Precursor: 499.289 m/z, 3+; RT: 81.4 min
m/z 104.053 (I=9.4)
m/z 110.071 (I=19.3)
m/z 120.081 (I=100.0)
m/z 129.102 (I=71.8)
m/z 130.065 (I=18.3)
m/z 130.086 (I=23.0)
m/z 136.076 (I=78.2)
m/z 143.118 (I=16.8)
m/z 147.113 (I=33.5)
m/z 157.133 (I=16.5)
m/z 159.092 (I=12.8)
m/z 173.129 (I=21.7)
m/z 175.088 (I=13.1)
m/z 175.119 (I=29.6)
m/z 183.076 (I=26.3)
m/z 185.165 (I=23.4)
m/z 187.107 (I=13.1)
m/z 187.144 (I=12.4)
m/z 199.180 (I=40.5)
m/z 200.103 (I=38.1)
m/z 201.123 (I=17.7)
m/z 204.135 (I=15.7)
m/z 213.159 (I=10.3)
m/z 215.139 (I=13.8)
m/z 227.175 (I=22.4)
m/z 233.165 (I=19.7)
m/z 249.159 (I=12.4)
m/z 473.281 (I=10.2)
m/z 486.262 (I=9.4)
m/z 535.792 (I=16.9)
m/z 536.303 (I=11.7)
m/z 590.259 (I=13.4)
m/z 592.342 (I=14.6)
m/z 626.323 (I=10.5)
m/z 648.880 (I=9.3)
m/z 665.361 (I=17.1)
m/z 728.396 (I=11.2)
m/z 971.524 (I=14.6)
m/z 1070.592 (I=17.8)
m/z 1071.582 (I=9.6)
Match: AQIIVDKYFLTGK
Estimated confidence: confident, 99%
Elemental formula: C71H114N16O19 | Matched intensity: 71% | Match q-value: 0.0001 | Measured neutral mass: 1494.845 Da | Stretches of unproven order: A1-Q2, D6-K7, Y8-T11
Peak labels:
  120.08 F immonium
  129.10 y1-H2O+
  130.09 y1-NH3+
  136.08 Y immonium
  147.11 y1+
  183.08 b2-NH3+
  185.17 internal IV-CO
  187.11 y2-NH3+
  187.14 internal LT-CO
  199.18 internal II-CO
  200.10 b2+
  201.12 y4-NH3++
  204.14 y2+
  213.16 internal IV
  215.14 internal LT
  227.18 internal II
  486.26 y8++
  535.79 y9++
  592.34 y10++
  648.88 y11++
  728.40 y6+
  971.52 y8+
  1070.59 y9+

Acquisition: The digesting enzyme was trypsin.